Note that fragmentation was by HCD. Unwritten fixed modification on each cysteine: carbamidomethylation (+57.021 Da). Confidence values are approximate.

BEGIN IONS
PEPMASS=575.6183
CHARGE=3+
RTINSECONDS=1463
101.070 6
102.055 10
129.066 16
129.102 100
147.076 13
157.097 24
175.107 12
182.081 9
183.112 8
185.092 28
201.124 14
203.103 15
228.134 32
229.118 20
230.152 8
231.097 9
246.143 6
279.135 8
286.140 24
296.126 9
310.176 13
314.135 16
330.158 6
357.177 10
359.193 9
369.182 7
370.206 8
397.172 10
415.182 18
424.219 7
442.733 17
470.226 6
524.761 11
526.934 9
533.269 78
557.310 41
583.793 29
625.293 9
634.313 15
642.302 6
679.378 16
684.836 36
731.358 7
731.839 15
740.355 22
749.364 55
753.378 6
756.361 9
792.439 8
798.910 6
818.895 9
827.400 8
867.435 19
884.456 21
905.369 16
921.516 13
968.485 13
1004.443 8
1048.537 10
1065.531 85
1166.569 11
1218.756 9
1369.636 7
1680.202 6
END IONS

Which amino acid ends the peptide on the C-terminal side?
The residue is tyrosine (Y).

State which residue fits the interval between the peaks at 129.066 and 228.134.
The gap equals 99.068 and corresponds to valine (V), which has a residue mass of 99.068.

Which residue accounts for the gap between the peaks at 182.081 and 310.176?
The spacing of 128.095 matches lysine (K), whose residue mass is 128.095.

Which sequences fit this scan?
AGVETTTPSKQSNNKY
Assignment confidence: confident

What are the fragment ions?
internal GV-CO	129.102
y9	1065.531
y9²⁺	533.269
y13²⁺	749.364
y12²⁺	684.836
b3	228.134
y10²⁺	583.793
internal PS	185.092
internal GV	157.097
internal GVE	286.140
y13-H2O²⁺	740.355
internal VE	229.118
b2	129.066
internal TT	203.103
y11²⁺	634.313
internal VE-CO	201.124
y2	310.176
y8	968.485
y2-NH3²⁺	147.076
internal TT-CO	175.107
y9-NH3²⁺	524.761
y10	1166.569
immonium E	102.055
b4	357.177
y1	182.081
y5	625.293
internal ET	231.097
y15-NH3²⁺	818.895
y15²⁺	827.400
y3	424.219
a2	101.070
b7-H2O	642.302

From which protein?
Immunoglobulin lambda constant 2 (IGLC2, P0DOY2), residues 51 to 66; number of other genes with the same peptide: 1.

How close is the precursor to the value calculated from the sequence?
Theoretical m/z 575.6198; mass error -2.7 ppm.